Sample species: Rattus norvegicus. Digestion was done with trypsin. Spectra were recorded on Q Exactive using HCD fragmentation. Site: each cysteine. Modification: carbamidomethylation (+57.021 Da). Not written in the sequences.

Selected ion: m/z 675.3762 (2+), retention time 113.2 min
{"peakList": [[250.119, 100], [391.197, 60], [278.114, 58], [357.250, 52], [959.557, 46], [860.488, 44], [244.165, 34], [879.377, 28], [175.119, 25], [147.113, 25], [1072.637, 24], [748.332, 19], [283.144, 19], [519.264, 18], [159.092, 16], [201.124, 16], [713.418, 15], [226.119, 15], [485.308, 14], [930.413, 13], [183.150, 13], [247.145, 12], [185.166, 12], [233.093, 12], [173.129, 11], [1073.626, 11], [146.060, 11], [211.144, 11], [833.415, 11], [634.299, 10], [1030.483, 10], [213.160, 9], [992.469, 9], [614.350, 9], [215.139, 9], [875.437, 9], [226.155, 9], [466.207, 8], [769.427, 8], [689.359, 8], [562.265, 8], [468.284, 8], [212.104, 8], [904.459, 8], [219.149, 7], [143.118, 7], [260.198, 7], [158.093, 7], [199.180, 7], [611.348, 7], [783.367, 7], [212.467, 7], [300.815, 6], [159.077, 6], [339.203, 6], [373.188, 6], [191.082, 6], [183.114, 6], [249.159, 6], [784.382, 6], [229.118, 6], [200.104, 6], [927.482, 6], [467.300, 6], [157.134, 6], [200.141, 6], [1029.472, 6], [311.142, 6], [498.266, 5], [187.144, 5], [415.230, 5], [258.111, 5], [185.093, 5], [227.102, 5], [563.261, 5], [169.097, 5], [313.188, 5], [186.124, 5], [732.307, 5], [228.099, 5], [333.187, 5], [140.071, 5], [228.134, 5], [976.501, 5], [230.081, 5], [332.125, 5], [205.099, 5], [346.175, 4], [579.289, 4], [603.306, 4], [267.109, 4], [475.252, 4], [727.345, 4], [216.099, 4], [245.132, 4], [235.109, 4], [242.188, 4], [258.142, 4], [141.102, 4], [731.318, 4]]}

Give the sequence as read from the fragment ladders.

Precursor m/z 675.3762, charge 2+, neutral mass 1348.738 Da.

y series, C-terminal residue first, counted from water plus a proton (19.018):
y1 147.113: +128.095 = K
y2 260.198: +113.085 = L/I
y3 357.250: +97.052 = P
y4 485.308: +128.058 = Q
y5 614.350: +129.042 = E
y6 713.418: +99.068 = V
y7 860.488: +147.070 = F
y8 959.557: +99.069 = V
y9 1072.637: +113.080 = L/I
Delta mass, final y ion to intact peptide (MH+): 277.11 = perhaps N + Y (order unknown)

In the b series, reading runs from the N-terminus and begins at a proton (1.007):
b2 278.114: +277.107 = perhaps N + Y (order unknown)
b3 391.197: +113.083 = L/I

These steps get as far as <gap 277.107>LVFVEQPLK, leaving the gaps open. L stands for leucine or isoleucine, which have the same mass.

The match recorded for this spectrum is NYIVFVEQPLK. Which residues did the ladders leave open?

Gap 277.107 -> NY (277.106)
Its calculated mass is 1348.739 Da, and the precursor gives 1348.738.

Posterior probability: 99%
Marked peaks:
mz,ion
250.119,a2
391.197,b3
278.114,b2
357.250,y3
959.557,y8
860.488,y7
147.113,y1
1072.637,y9
713.418,y6
485.308,y4
614.350,y5
468.284,y4-NH3
260.198,y2
339.203,internal-QPL
373.188,b3-H2O
467.300,y4-H2O
475.252,internal-VFVE
242.188,y2-H2O
Likely interfering peptide: AQEHIFGM[Oxidation]VLMNDWSAR [z=3] - y1 175.119, b2 200.104, y3 333.187, b4 466.207, y4 519.264, b5 579.289, y5 634.299, y6 748.332, y7 879.377, b8 930.413